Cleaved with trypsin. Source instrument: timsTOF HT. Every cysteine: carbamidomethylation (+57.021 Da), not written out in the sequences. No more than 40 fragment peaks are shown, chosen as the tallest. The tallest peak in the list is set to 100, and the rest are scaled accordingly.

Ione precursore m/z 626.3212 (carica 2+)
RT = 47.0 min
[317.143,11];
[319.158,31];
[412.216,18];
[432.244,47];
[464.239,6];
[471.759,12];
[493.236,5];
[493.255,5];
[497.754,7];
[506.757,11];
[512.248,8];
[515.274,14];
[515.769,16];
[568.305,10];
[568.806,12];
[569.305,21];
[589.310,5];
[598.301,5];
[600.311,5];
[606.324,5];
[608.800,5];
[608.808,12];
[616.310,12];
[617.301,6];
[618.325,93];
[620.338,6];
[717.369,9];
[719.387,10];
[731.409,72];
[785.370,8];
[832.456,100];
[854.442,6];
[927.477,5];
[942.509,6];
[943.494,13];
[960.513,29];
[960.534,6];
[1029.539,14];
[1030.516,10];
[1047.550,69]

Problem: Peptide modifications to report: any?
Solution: No, none.

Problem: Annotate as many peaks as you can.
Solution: 319.158 is y(3) +DGK, 432.244 is y(4) +L, 618.325 is y(5) +W, 731.409 is y(6) +L, 832.456 is y(7) +T, 960.513 is y(8) +Q, 1047.550 is y(9) +S, 600.311 is y(5)-18, 942.509 is y(8)-18, 943.494 is y(8)-17, 471.759 is y(8)-18^2+, 1029.539 is y(9)-18, 515.274 is y(9)-18^2+, 515.769 is y(9)-17^2+, 616.310 is b(6)-18, 317.143 is SQT internal

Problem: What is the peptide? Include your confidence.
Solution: GFSQTLWLDGK, 99%

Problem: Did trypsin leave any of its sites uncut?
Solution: None.

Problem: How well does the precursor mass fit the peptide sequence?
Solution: Error -1.3 ppm vs. calculated m/z 626.3220.

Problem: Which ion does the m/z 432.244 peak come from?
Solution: m/z 432.244 is identified as y(4), representing the last 4 residues (LDGK), charge 1+.

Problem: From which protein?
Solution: Branched-chain-amino-acid transaminase (NEF87_001447, A0ABY6HQJ4), residues 214 to 224.